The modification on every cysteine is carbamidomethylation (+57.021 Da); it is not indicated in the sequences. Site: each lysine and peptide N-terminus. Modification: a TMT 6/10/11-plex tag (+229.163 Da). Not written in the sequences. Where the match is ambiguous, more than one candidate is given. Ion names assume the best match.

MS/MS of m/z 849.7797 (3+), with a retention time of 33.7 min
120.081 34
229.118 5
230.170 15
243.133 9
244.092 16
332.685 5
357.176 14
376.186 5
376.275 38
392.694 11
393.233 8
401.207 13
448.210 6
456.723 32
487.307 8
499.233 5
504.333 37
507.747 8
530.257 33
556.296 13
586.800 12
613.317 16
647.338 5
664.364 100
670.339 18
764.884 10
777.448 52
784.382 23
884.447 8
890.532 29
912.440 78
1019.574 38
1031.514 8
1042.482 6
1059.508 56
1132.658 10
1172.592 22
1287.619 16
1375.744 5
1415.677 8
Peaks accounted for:
- 120.08: immonium F
- 229.12: internal ID
- 230.17: intact tag
- 243.13: internal IE
- 244.09: internal DQ
- 332.69: y3²⁺
- 357.18: internal IDQ
- 376.19: internal FID
- 376.28: y1
- 393.23: b1
- 487.31: y2-NH3
- 504.33: y2
- 556.30: b2
- 613.32: b3
- 647.34: y3-NH3
- 664.36: y3
- 670.34: b4
- 777.45: y4
- 784.38: b5
- 884.45: a6
- 890.53: y5
- 912.44: b6
- 1019.57: y6
- 1031.51: a7
- 1042.48: b7-NH3
- 1059.51: b7
- 1132.66: y7
- 1172.59: b8
- 1287.62: b9
- 1375.74: y9
- 1415.68: b10
Leading candidate: YYGGNQFIDQIELLCQK
Certainty: 99%
Competing matches: none in contention
Elemental formula: C110[13C]8H181N25[15N]2O33S
Theoretical neutral mass: 2546.3245 Da
Precursor mass error: -2.8 ppm
Matched intensity: 84%
Cleavages seen: 16 of 16
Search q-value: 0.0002
Species: Chaetomium thermophilum
Precursor neutral mass: 2546.317 Da
Order not shown by the fragments: none

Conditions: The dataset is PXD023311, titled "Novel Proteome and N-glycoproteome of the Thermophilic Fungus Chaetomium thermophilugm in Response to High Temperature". The specimen is from Thermochaetoides thermophila. Sample conditions: strain: CGMCC 3.17990; material: mycelium; medium: CCM medium; time: 3 days growth; temperature: 30, 50 and 55 °C mixed in one TMT set; fraction: 10. The protein sample was treated with trypsin for digestion. The spectra come from Q Exactive Plus, and fragmentation was by HCD.